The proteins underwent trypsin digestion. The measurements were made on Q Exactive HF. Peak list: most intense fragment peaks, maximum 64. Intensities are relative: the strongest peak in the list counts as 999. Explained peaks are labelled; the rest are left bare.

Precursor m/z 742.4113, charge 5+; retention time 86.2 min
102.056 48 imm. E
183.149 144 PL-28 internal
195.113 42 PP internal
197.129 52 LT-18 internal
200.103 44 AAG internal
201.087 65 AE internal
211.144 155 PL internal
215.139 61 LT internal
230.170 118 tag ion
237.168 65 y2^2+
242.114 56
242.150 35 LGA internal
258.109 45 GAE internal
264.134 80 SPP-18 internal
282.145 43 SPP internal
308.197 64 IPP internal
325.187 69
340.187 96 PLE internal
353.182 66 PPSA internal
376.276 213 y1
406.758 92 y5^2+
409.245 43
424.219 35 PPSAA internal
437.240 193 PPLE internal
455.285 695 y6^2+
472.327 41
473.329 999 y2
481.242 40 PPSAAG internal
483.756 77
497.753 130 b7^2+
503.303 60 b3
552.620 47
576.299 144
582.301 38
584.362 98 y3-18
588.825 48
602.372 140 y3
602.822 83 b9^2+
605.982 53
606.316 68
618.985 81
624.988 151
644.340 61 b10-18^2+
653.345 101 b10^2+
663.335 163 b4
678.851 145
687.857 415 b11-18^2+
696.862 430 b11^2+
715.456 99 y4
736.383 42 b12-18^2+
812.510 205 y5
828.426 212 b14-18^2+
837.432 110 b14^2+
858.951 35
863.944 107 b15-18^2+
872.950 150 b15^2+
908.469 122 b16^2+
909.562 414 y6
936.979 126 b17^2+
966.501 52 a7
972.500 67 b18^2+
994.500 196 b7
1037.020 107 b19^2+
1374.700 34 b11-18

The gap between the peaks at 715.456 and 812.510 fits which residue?
A difference of 97.054 is observed; it matches proline (P), residue mass 97.053.

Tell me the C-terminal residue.
Residue: lysine (K).

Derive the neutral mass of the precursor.
Evaluating 5 × (m/z − 1.00728) gives 3707.020 Da.

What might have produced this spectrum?
[TMT6plex]-SSVC[Carbamidomethyl]PPHPLTSPPSAAGAELGALTASIPPLEPK[TMT6plex] - 0.99

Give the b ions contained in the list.
b3, b4, b7, b9, b10, b11, b14, b15, b16, b17, b18 and b19.

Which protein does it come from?
Nascent polypeptide-associated complex subunit alpha, muscle-specific form (Naca, P70670), residues 146 to 178.

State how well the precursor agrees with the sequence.
Against the calculated m/z of 742.4075, the error is +5.2 ppm.

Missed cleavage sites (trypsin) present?
No, none.